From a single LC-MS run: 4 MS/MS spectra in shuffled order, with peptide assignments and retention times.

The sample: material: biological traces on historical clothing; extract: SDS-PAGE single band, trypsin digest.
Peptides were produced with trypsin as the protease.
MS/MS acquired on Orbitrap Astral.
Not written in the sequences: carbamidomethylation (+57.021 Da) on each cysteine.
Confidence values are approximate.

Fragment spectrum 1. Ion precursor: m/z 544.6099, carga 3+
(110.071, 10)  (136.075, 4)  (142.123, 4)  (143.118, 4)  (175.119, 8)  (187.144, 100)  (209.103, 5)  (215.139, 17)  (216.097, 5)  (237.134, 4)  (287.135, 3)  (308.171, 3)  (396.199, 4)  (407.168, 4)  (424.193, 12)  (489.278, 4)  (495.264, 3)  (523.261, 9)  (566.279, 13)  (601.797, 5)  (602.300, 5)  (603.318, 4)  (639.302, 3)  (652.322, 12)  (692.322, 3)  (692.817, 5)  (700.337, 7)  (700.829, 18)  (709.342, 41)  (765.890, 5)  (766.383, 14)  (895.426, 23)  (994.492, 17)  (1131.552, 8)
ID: TINTAHVEYNSNIR
Confidence in the match: confident
Fragment assignments: 110.071 imm(H), 136.075 imm(Y), 175.119 y1, 187.144 a2, 209.103 int(AH), 215.139 b2, 216.097 int(NT), 237.134 int(HV), 287.135 int(NTA), 308.171 int(AHV), 424.193 int(NTAH), 489.278 y4, 566.279 y9(2+), 601.797 y10(2+), 602.300 y10(2+)+i, 603.318 y5, 652.322 y11(2+), 700.337 y12-H2O(2+), 700.829 y12-NH3(2+), 709.342 y12(2+), 765.890 y13(2+), 766.383 y6, 895.426 y7, 994.492 y8, 1131.552 y9
RT: 21.1 min

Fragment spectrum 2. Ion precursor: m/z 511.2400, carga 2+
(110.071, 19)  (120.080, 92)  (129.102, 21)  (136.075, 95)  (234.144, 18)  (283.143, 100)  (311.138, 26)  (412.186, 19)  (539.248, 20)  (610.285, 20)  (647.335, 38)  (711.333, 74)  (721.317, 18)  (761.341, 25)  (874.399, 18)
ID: FYTATSGM(+15.99)K
Confidence in the match: fairly confident
Fragment assignments: 120.080 imm(F), 129.102 y1-H2O, 136.075 imm(Y), 283.143 a2, 311.138 b2, 412.186 b3, 539.248 y5, 610.285 y6, 647.335 y7-CH4SO, 711.333 y7, 874.399 y8
RT: 12.9 min

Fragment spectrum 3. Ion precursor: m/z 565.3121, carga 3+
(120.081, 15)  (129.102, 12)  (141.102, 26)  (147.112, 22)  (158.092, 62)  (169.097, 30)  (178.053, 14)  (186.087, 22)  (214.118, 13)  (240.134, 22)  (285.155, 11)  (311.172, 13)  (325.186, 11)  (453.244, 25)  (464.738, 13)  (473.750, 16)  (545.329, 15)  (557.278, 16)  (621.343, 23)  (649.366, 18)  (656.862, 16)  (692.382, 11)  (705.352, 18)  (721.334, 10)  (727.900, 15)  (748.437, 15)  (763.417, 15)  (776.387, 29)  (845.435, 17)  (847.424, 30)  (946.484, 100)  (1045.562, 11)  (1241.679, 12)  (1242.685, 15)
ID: PAAAAAPVVVAAGDRTEK
Confidence in the match: confident
Fragment assignments: 129.102 y1-H2O, 141.102 a2, 147.112 y1, 169.097 b2, 214.118 int(AAA), 240.134 b3, 285.155 int(AAAA), 311.172 b4, 453.244 b6, 473.750 y9(2+), 621.343 y12(2+), 649.366 b8, 656.862 y13(2+), 692.382 y14(2+), 705.352 y6, 727.900 y15(2+), 748.437 b9, 763.417 y16(2+), 776.387 y7, 847.424 y8, 946.484 y9, 1045.562 y10, 1241.679 y12, 1242.685 y12+i
RT: 17.5 min

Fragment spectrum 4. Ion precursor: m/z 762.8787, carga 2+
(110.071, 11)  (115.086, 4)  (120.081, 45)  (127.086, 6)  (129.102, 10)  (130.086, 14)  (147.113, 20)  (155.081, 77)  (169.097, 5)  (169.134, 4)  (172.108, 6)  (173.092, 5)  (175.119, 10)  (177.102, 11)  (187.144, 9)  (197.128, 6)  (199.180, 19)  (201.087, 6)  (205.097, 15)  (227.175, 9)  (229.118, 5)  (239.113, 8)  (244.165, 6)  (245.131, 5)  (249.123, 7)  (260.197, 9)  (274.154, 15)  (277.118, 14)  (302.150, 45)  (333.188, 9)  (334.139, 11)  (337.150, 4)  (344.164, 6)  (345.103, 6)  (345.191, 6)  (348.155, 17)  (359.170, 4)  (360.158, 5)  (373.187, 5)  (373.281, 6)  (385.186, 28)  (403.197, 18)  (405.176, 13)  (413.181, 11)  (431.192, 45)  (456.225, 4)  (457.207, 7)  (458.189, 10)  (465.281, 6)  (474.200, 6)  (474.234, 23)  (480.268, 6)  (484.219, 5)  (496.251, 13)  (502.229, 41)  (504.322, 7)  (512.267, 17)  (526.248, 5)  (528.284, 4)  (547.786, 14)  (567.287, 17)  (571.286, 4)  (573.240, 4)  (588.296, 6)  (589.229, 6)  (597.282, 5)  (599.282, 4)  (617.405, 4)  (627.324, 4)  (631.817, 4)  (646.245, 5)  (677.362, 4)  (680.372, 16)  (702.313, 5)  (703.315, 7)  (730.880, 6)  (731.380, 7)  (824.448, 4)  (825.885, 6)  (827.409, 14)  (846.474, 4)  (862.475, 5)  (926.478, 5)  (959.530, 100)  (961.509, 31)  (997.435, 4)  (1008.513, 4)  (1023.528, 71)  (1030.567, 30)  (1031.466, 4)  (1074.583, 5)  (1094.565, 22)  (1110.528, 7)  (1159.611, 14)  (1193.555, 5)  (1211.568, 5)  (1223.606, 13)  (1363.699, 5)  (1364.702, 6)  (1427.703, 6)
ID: PGFEAPVM(+15.99)LAYSAR
Confidence in the match: confident
Fragment assignments: 120.081 imm(F), 127.086 a2, 155.081 b2, 169.097 int(AP), 169.134 int(PV-CO), 173.092 int(EA-CO), 175.119 y1, 177.102 int(GF-CO), 197.128 int(PV), 201.087 int(EA), 205.097 int(GF), 249.123 int(FE-CO), 274.154 a3, 277.118 int(FE), 302.150 b3, 333.188 y3, 334.139 int(GFE), 344.164 int(PVM(+15.99)), 348.155 int(FEA), 403.197 a4, 405.176 int(GFEA), 413.181 b4-H2O, 431.192 b4, 474.234 a5, 480.268 y9-CH4SO(2+), 484.219 b5-H2O, 496.251 y4, 502.229 b5, 512.267 y9(2+), 528.284 int(PVM(+15.99)LA), 547.786 y10(2+), 567.287 y5, 571.286 a6, 599.282 b6, 680.372 y6, 730.880 parent-CH4SO(2+), 731.380 parent-CH4SO(2+)+i, 827.409 y7, 862.475 y8-CH4SO, 926.478 y8, 959.530 y9-CH4SO, 1023.528 y9, 1030.567 y10-CH4SO, 1094.565 y10, 1159.611 y11-CH4SO, 1223.606 y11, 1363.699 y13-CH4SO, 1364.702 y13-CH4SO+i, 1427.703 y13
RT: 30.1 min